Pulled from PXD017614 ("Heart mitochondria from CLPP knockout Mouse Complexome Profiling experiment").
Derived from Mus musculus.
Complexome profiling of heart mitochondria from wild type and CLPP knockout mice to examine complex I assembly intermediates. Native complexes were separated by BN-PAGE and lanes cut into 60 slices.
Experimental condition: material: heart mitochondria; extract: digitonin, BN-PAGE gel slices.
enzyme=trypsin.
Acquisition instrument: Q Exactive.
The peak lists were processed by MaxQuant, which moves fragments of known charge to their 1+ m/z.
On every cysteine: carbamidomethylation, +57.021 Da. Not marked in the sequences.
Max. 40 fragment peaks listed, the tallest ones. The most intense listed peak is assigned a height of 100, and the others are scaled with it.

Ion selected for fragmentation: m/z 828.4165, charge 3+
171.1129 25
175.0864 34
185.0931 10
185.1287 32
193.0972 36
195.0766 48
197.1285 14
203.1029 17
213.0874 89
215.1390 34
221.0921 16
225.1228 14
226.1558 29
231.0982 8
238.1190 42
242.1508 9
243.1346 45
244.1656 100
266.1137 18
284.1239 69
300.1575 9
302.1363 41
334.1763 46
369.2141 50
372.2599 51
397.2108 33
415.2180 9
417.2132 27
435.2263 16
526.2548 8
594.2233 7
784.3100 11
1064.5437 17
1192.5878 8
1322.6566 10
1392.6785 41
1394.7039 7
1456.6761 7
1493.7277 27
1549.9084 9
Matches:
#1 ETAIELGYLTAEQFDEW(+15.99)VKPK (outside chance)
Measured neutral mass: 2482.228 Da
Ion assignments:
244.17: y2
213.09: b2-H2O
284.12: b3-H2O
372.26: y3
334.18: internal LGY
243.13: internal IE
1392.68: y11
302.14: b3
193.10: internal GY-CO
215.14: internal LT
397.21: b4-H2O
185.13: internal AI
226.16: y2-H2O
1493.73: y12
171.11: internal LG
203.10: a2
1064.54: y8
221.09: internal GY
435.23: internal GYLT
225.12: internal IE-H2O
197.13: internal LT-H2O
415.22: b4
300.16: internal ELG
1192.59: y9
526.25: b5-H2O
231.10: b2
594.22: internal FDEW(+15.99)